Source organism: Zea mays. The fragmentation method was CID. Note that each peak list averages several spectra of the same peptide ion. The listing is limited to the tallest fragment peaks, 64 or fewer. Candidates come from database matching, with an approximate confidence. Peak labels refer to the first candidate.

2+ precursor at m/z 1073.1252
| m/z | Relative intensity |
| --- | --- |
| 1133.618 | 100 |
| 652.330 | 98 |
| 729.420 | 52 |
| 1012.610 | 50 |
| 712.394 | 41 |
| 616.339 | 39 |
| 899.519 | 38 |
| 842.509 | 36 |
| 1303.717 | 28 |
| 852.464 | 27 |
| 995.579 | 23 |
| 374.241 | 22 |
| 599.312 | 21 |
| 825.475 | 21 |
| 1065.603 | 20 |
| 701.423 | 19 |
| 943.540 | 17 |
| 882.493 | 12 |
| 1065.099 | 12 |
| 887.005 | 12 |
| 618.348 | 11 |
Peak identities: 652.330 = y6, 852.464 = y8, 1133.618 = y11, 1303.717 = y13, 374.241 = b3, 616.339 = b6, 729.420 = b7, 842.509 = b8, 899.519 = b9, 1012.610 = b10, 599.312 = b6-NH3, 712.394 = b7-NH3, 825.475 = b8-NH3, 882.493 = b9-NH3, 995.579 = b10-NH3, 701.423 = a7
Proposed peptides:
1) FIIAGNLLGLPAITVPVGHDK [90%]
PTMs: none; Monoisotopic mass: 2144.2358 Da; Bonds covered: 8 of 20; Order not fixed by the main ion series: F1-I3, A4-N6, P11-I13, T14-V15, P16-K21